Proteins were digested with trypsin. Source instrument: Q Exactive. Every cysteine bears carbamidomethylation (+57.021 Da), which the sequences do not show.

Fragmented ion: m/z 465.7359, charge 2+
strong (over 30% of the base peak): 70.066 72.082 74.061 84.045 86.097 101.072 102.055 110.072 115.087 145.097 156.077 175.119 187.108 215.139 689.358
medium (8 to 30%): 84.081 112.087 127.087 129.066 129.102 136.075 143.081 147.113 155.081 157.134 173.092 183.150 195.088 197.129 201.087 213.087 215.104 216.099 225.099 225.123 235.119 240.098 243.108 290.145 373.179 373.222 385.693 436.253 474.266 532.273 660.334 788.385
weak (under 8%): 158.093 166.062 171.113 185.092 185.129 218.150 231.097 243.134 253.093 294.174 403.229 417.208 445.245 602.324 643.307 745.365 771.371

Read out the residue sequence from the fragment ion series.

The precursor at m/z 465.7359, charge 2+, has a neutral mass of 929.457 Da.

y ions, from the C-terminus, starting at water plus a proton (19.018):
y1 175.119: +156.101 = R
y2 290.145: +115.026 = D
y3 403.229: +113.084 = L/I
y4 532.273: +129.044 = E
y5 660.334: +128.061 = Q
y6 788.385: +128.051 = Q
Last y ion to MH+: 142.08 = possibly A + A

Together the steps give [142.08]QQELDR, with each open stretch written as its mass. Any L could be I.

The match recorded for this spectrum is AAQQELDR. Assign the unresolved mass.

142.08 Da is AA, whose residues add up to 142.074.
Its calculated mass is 929.457 Da, and the precursor gives 929.457.

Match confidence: secure, 99%
Peak assignments: 175.119 (y1+), 290.145 (y2+), 403.229 (y3+), 532.273 (y4+), 660.334 (y5+), 788.385 (y6+), 143.081 (b2+), 158.093 (y1-NH3+), 643.307 (y5-NH3+), 771.371 (y6-NH3+), 385.693 (y6-H2O++), 115.087 (a2+), 84.045 (immonium E-H2O), 86.097 (immonium L/I), 101.072 (immonium Q), 102.055 (immonium E), 112.087 (immonium R-NH3)
Further peaks fit a co-eluting peptide: EISQTPTR (2+), giving 243.134 (b2+), 373.222 (y3+), 474.266 (y4+), 602.324 (y5+), 689.358 (y6+)